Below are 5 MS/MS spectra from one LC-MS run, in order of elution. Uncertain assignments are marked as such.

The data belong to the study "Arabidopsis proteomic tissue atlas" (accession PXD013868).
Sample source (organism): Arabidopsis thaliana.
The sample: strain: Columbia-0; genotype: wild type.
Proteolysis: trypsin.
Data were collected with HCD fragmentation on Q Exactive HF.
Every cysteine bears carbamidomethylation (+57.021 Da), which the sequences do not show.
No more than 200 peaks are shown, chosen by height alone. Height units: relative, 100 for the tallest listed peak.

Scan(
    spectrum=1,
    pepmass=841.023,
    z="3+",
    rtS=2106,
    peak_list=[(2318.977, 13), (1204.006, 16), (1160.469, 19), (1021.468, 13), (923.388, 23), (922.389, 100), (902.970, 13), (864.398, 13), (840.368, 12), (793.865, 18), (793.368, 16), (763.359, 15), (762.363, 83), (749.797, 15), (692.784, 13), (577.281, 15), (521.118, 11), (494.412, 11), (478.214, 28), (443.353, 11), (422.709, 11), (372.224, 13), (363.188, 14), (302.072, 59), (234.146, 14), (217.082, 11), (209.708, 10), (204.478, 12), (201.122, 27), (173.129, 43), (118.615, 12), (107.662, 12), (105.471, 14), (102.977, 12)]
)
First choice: ISEGNAESHESGGEN(deam)VCGQVDESK selected as M+1
Reliability: 50%
Also possible: ISEGNAESHESGGENVCGQVDESK selected as M+2 (prob. 30%); ISEGN(deam)AESHESGGENVCGQVDESK selected as M+1 (prob. 5%)
A deamidated peptide is hard to tell from a heavier isotope of the unmodified one.
Annotated peaks for the first candidate: 173.129 = a2+; 201.122 = b2+; 217.082 = internal SE; 234.146 = y2+; 363.188 = y3+; 478.214 = y4+; 577.281 = y5+; 692.784 = b14++; 762.363 = y7+; 922.389 = y8+; 923.388 = y8+ isotope; 1021.468 = y9+; 1160.469 = y22++; 1204.006 = y23++

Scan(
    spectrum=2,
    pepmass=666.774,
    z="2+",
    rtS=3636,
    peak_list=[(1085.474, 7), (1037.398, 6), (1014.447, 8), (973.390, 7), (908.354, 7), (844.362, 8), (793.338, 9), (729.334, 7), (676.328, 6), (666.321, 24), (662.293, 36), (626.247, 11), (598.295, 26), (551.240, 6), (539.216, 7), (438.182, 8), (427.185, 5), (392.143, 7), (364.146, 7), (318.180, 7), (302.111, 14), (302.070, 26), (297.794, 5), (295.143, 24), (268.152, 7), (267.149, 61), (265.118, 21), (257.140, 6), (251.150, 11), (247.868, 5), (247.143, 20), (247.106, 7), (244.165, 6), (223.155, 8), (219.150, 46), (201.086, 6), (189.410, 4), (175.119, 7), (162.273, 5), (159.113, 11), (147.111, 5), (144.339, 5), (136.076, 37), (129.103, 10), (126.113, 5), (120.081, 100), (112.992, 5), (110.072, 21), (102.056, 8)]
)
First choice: FFEDMPDQM(ox)R selected as M+1
Reliability: 98%
Modifications: oxidation on M9
Annotated peaks: 102.056 = imm(E); 120.081 = imm(F); 175.119 = y1+; 267.149 = a2+; 268.152 = a2+ isotope; 295.143 = b2+; 392.143 = internal FED; 539.216 = b4+; 598.295 = y5-CH4SO+; 662.293 = y5+; 729.334 = y6-CH4SO+; 793.338 = y6+; 844.362 = y7-CH4SO+; 908.354 = y7+; 1037.398 = y8+

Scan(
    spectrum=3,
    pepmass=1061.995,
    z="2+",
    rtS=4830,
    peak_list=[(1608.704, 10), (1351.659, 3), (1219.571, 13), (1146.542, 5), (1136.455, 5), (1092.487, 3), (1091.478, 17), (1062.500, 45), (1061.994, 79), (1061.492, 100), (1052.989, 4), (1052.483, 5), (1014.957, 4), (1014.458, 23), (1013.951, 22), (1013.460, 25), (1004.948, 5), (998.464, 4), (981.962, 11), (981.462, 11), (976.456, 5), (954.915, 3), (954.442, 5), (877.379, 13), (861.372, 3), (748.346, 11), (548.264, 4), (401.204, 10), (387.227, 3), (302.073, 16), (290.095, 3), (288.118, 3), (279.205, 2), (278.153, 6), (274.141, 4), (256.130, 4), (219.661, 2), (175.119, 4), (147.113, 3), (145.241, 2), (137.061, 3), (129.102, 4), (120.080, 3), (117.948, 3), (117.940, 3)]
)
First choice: LTGEIEEMKDVEAEMNQR selected as M+1
Reliability: 99%
Modifications: none
Annotated peaks: 175.119 = y1+; 288.118 = internal TGE; 401.204 = b4+; 548.264 = y4+; 748.346 = y6+; 877.379 = y7+; 954.442 = y16++; 976.456 = y8+; 1004.948 = y17++; 1052.483 = prec-H2O++; 1052.989 = prec-H2O++ isotope; 1061.492 = prec++; 1061.994 = prec++ isotope; 1062.500 = prec++ 2nd isotope; 1091.478 = y9+; 1092.487 = y9+ isotope; 1146.542 = b10+; 1219.571 = y10+; 1608.704 = y13+

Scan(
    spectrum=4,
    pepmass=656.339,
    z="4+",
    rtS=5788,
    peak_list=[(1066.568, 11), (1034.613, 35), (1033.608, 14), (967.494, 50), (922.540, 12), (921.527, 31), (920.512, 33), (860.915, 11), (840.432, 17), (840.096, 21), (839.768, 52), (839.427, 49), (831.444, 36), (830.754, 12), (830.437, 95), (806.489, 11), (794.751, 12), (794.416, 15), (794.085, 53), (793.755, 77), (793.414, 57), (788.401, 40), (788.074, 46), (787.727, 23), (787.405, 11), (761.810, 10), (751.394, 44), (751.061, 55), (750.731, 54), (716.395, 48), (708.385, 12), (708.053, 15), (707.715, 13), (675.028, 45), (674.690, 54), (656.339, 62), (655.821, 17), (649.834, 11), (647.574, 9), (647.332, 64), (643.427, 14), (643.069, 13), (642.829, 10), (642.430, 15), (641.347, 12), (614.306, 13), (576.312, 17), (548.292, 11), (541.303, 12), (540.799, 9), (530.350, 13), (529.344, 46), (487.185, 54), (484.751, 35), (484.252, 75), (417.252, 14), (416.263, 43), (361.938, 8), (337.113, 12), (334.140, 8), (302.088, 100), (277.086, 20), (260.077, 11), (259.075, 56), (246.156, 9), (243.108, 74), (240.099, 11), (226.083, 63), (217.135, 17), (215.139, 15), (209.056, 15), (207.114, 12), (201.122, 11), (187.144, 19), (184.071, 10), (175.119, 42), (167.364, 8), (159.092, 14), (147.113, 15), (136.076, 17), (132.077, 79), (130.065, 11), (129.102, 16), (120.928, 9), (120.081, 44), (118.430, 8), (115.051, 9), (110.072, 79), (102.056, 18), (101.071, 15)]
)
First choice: NQQEVTLREELEAIHNGLELER selected as M+2
Reliability: 98%
Modifications: none
Annotated peaks: 101.071 = imm(Q); 102.056 = imm(E); 110.072 = imm(H); 175.119 = y1+; 226.083 = b2-NH3+; 243.108 = b2+; 417.252 = y3+; 484.252 = y8++; 484.751 = y8++ isotope; 540.799 = y9++; 541.303 = y9++ isotope; 576.312 = y10++; 614.306 = b10++; 674.690 = y17+++; 675.028 = y17+++ isotope; 707.715 = y18+++; 708.053 = y18+++ isotope; 708.385 = y18+++ 2nd isotope; 716.395 = y6+; 750.731 = y19+++; 751.061 = y19+++ isotope; 751.394 = y19+++ 2nd isotope; 793.414 = y20+++; 793.755 = y20+++ isotope; 794.085 = y20+++ 2nd isotope; 794.416 = y20+++ 3rd isotope; 830.437 = y7+; 831.444 = y7+ isotope; 967.494 = y8+

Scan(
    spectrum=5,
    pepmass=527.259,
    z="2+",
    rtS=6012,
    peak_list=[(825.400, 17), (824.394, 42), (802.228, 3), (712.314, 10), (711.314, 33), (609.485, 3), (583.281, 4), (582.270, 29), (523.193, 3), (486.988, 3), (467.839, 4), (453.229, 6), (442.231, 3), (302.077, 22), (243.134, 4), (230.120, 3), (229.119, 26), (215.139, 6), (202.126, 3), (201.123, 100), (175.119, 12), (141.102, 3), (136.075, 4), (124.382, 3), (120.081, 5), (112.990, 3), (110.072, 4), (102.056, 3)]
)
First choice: EVLEEFMR selected as M+1
Reliability: 65%
Also possible: DILEEFMR selected as M+1 (prob. 30%)
More than one sequence is compatible with the scan.
Annotated peaks for the first candidate: 102.056 = a1+; 120.081 = imm(F); 175.119 = y1+; 201.123 = a2+; 202.126 = a2+ isotope; 215.139 = internal LE-CO; 229.119 = b2+; 230.120 = b2+ isotope; 243.134 = internal LE; 453.229 = y3+; 582.270 = y4+; 711.314 = y5+; 712.314 = y5+ isotope; 824.394 = y6+; 825.400 = y6+ isotope